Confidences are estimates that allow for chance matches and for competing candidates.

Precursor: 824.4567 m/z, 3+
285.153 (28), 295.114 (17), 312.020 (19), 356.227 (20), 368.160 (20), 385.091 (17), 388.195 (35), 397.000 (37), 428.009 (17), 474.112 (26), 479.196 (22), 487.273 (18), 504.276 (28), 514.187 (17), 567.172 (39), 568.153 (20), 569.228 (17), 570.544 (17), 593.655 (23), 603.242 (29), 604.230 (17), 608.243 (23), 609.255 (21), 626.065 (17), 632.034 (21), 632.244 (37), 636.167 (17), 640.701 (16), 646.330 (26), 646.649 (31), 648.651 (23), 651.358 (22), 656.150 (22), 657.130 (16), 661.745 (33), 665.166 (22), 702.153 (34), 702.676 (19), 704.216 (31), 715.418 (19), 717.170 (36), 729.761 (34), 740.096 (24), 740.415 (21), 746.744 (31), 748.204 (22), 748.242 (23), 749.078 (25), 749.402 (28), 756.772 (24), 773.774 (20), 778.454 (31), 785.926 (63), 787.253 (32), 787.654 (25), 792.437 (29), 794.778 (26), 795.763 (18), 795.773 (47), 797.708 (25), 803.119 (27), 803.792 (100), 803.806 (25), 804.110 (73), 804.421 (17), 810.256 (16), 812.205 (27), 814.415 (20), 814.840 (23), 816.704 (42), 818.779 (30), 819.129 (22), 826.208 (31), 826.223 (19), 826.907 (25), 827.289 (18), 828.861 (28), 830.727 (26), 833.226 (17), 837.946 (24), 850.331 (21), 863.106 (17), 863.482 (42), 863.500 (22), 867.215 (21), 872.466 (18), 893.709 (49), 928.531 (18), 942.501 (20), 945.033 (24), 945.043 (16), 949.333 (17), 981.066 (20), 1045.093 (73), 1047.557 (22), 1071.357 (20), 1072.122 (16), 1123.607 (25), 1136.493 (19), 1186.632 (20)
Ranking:
1) VKQMIKAQKDKEKAVYAKM(+15.99)FA (prob. 90%)
Theoretical neutral mass: 2470.3440 Da; Error: +1.7 ppm; Matched intensity: 9%; Cleavages seen: 8 of 20; Species: Mus musculus; Order not shown by the fragments: K2-Q3, I5-K6, A7-D10, K11-K13, A14-V15, A17-A21
Peak annotations:
* 651.358 = y11++
* 872.466 = y15++
* 1186.632 = y20++
* 356.227 = b3 +VKQ
* 487.273 = b4 +M
* 778.454 = b13++
* 863.500 = b15++ +AV
* 945.033 = b16++ +Y
* 803.119 = parent-CH4SO+++
* 818.779 = parent-NH3+++

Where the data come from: Organism: Mus musculus. The peptides were not produced by a protease digestion step. Acquisition was done on timsTOF HT.